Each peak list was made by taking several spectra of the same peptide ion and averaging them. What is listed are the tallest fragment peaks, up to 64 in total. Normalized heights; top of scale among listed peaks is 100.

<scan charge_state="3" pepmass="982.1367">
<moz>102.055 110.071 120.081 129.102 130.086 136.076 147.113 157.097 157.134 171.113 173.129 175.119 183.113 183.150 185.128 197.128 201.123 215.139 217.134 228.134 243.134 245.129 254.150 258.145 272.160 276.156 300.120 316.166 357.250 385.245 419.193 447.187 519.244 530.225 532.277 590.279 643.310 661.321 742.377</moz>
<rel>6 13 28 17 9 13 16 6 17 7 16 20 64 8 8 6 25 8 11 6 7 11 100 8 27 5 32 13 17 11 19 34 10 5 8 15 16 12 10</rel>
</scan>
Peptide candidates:
#1 VTAIPSDFITVASTESC[Carbamidomethyl]PFAIM[Oxidation]ANEEK (prob. 90%)
Mods: carbamidomethylation on C17 and oxidation on M22; Elemental formula: C128H202N30O45S2; Backbone bonds with an ion: 7 of 26; Source protein: GMP synthase [glutamine-hydrolyzing] (guaA, P04079); Protein positions: 147-173
Matched peaks: 102.055 = Imm-E | 120.081 = Imm-F | 129.102 = y1-H2O | 130.086 = y1-NH3 | 147.113 = y1 | 157.134 = int. AI-CO | 171.113 = int. VA | 173.129 = a2 | 183.113 = b2-H2O | 185.128 = int. AI | 197.128 = int. IT-H2O | 201.123 = b2 | 215.139 = int. IT | 217.134 = int. PF-CO | 245.129 = int. PF | 254.150 = b3-H2O | 258.145 = y2-H2O | 272.160 = b3 | 276.156 = y2 | 300.120 = int. PSD | 316.166 = int. PFA | 357.250 = a4 | 385.245 = b4 | 447.187 = int. PSDF | 519.244 = y4 | 590.279 = y5 | 661.321 = int. PSDFIT

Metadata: The sample was sourced from Escherichia coli. Fragmentation method: HCD.